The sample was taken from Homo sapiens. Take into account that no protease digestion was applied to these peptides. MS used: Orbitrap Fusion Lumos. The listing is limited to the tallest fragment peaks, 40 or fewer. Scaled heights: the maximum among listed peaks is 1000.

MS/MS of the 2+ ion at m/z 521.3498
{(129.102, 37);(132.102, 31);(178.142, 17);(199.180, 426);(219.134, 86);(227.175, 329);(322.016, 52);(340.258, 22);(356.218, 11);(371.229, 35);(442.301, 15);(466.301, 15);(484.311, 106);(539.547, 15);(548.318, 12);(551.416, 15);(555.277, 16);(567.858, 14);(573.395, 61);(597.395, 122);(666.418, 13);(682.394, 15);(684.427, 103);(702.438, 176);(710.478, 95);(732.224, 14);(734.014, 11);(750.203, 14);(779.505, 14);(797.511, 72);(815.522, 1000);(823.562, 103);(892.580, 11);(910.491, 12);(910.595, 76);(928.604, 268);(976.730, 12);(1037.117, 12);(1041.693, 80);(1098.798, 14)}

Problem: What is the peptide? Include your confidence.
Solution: {"ILLEKILSL": "firm"}

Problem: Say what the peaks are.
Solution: {"132.10": "y1", "199.18": "a2", "219.13": "y2", "227.18": "b2", "340.26": "b3", "356.22": "int(LLE)", "371.23": "int(LEK)", "442.30": "int(KILS)", "484.31": "int(LLEK)", "573.40": "y5", "597.40": "b5", "684.43": "y6-H2O", "702.44": "y6", "710.48": "b6", "797.51": "y7-H2O", "815.52": "y7", "823.56": "b7", "892.58": "b8-H2O", "910.60": "b8", "928.60": "y8", "1041.69": "precursor"}

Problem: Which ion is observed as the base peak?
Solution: Peak m/z 815.522 -> y7: the last 7 residues (LEKILSL), charge 1+.

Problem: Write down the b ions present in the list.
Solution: b2, b3, b5, b6, b7 and b8.